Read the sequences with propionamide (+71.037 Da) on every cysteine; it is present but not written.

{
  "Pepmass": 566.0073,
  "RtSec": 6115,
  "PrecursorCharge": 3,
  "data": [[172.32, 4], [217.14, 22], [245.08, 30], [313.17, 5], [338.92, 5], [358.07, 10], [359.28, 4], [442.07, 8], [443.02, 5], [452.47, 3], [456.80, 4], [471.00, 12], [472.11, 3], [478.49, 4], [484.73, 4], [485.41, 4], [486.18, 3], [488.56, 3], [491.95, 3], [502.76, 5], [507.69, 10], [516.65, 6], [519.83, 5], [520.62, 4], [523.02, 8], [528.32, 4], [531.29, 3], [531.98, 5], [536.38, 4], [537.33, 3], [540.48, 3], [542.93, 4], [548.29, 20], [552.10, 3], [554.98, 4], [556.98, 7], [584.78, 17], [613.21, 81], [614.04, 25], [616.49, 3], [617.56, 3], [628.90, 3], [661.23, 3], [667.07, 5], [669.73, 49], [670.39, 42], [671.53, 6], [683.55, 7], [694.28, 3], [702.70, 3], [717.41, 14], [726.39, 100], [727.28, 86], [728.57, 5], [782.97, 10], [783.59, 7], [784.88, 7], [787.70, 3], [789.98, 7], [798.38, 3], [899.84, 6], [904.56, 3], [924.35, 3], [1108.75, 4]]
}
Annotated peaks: 217.14 is a2+; 245.08 is b2+; 358.07 is b3+; 442.07 is y4+; 471.00 is b4+; 472.11 is b4+ isotope; 507.69 is b9++; 528.32 is b5+; 584.78 is y11++; 613.21 is y12++; 669.73 is y13++; 726.39 is y14++; 782.97 is y15++; 798.38 is y8+
Candidate peptides:
1) MIIIGEKLN[Deamidated]GAIPVVK, fairly high
PTMs: deamidation on N9
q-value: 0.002
Measured neutral mass: 1695.000 Da

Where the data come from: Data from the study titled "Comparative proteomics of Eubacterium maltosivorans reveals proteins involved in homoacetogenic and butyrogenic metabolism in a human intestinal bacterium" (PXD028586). Organism(s): Eubacterium maltosivorans. Conditions of this sample: material: cells; time: late exponential phase. Digestion was done with trypsin. Fragment spectra were generated by CID and measured on LTQ Orbitrap. Fragment tolerance: 0.5 m/z.